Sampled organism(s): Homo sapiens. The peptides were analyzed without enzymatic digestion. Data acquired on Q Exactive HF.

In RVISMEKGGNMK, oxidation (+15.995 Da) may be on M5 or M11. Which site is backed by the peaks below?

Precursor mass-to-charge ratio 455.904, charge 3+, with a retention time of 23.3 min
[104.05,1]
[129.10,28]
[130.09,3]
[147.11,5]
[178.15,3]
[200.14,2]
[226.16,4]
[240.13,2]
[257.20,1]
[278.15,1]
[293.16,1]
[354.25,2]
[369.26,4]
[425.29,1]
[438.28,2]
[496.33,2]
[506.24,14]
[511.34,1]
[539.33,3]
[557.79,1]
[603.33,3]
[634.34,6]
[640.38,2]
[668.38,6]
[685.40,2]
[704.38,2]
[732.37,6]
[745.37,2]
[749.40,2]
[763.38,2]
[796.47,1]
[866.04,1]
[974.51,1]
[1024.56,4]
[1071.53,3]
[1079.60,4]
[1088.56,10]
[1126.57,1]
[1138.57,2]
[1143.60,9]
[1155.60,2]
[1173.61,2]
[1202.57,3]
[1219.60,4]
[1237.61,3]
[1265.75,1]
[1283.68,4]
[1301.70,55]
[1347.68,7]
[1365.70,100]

The answer is M5, corresponding to RVISM(ox)EKGGNMK. Localization to M5 is in line with y5+ at 506.24, b6+ at 732.37 and b10+ at 1088.56; localization to M11 is not.

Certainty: 99%
Identified fragments: 147.11 -> y1+, 278.15 -> y2+, 506.24 -> y5+, 634.34 -> y6+, 763.38 -> y7+, 369.26 -> b3+, 603.33 -> b5+, 732.37 -> b6+, 974.51 -> b9+, 1088.56 -> b10+, 1219.60 -> b11+, 129.10 -> y1-H2O+, 130.09 -> y1-NH3+, 745.37 -> y7-H2O+, 438.28 -> b4-H2O+, 539.33 -> b5-CH4SO+, 293.16 -> b5-H2O++, 668.38 -> b6-CH4SO+, 796.47 -> b7-CH4SO+, 1024.56 -> b10-CH4SO+, 1071.53 -> b10-NH3+, 1155.60 -> b11-CH4SO+, 1202.57 -> b11-NH3+, 704.38 -> a6+, 1365.70 -> p+, 104.05 -> M immonium